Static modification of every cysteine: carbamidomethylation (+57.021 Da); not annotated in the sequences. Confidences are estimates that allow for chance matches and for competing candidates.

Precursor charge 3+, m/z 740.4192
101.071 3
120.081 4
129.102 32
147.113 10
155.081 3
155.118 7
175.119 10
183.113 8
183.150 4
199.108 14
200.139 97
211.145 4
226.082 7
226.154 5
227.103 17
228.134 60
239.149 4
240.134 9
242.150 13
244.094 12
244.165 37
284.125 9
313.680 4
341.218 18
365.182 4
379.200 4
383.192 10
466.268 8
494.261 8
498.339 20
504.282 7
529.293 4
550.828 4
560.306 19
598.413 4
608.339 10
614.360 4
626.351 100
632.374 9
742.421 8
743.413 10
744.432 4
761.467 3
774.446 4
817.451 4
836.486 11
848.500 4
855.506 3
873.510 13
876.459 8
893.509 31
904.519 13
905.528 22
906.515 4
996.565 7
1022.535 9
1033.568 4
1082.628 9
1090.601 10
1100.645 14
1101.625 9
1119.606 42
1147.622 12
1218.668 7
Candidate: NIIQKFEKVPEGPIPPSTPK (near certain)
PTMs: none
Monoisotopic mass: 2218.2362 Da
Matched intensity: 71%
Backbone bonds with an ion: 10 of 19
From protein: Beta-galactosidase (GLB1, P16278)
Taxon: Homo sapiens
Fragment assignments: Q immonium at 101.07, F immonium at 120.08, y1-H2O at 129.10, y1 at 147.11, int GP at 155.08, int PI-CO at 183.15, int TP at 199.11, a2 at 200.14, int PI at 211.15, y2-H2O at 226.15, int PE at 227.10, b2 at 228.13, int IQ at 242.15, y2 at 244.17, int PEG at 284.13, y6 2+ at 313.68, b3 at 341.22, int VPEG at 383.19, int PEGPI at 494.26, int FEKV at 504.28, y5 at 529.29, b9 2+ at 550.83, y11 2+ at 560.31, y6-H2O at 608.34, y6 at 626.35, y8 at 836.49, y9 at 893.51, y18 2+ at 996.57, b9-H2O at 1082.63, b9 at 1100.65, y11 at 1119.61, y12 at 1218.67

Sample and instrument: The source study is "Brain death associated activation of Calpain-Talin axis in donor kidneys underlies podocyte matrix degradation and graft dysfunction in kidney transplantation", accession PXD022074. Source organism: Homo sapiens. Conditions of this sample: run type: fraction series; material: kidney cortex biopsy, pooled; fraction: gel slice 12. Proteins were digested with trypsin. Recorded on Q Exactive HF.